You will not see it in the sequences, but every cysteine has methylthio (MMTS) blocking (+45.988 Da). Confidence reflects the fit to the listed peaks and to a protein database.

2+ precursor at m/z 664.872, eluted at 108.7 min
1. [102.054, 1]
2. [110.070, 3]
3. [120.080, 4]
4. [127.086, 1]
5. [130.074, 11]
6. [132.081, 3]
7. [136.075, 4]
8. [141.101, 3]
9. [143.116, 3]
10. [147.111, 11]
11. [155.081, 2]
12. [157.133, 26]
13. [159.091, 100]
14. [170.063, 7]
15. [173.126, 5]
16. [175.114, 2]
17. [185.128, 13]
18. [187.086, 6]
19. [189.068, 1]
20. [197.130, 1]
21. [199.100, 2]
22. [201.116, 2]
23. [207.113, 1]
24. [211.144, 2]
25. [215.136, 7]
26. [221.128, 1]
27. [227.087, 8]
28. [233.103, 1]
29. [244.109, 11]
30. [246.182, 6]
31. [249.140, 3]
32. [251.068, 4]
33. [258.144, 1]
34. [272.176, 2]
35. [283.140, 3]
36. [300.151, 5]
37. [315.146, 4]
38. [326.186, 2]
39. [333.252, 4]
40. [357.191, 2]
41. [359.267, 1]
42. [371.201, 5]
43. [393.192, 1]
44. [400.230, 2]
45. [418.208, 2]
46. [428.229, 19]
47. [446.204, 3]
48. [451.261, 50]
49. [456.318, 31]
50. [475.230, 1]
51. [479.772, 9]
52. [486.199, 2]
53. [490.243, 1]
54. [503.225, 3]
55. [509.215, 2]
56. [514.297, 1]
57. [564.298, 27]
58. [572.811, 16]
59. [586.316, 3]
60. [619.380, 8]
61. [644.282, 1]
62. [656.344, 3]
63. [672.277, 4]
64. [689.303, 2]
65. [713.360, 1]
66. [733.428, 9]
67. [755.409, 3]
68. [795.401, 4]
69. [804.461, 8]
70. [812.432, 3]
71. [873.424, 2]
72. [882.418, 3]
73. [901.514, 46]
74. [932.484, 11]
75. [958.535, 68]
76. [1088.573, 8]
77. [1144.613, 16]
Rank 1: ALWGPANYPLVK
Probability correct: 99%
Molecular formula: C65H97N15O15 | Calculated monoisotopic mass: 1327.7289 Da | Matched intensity: 75% | Cleavages seen: 10 of 11 | From protein: Venom allergen/ancylostoma secreted protein-like 3 isoform 1 (G4XWX0) | Observed mass: 1327.729 Da
Peak identities:
* 147.111 = y1
* 246.182 = y2
* 359.267 = y3
* 456.318 = y4
* 619.380 = y5
* 733.428 = y6
* 804.461 = y7
* 901.514 = y8
* 451.261 = y8++
* 958.535 = y9
* 479.772 = y9++
* 1144.613 = y10
* 572.811 = y10++
* 185.128 = b2
* 428.229 = b4
* 873.424 = b8
* 564.298 = y10-NH3++
* 157.133 = a2
* 127.086 = int. GP-CO
* 155.081 = int. GP
* 211.144 = int. PL
* 244.109 = int. WG
* 283.140 = int. PAN
* 357.191 = int. LWG
* 446.204 = int. PANY
* 656.344 = int. PANYPL
* 136.075 = Y immonium
* 159.091 = W immonium

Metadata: Species: Heligmosomoides polygyrus bakeri. Sample conditions: material: excretory-secretory products; time: L4 stage (6 days post infection). The peptides come from proteins digested with trypsin. The measurements were made on LTQ Orbitrap Elite.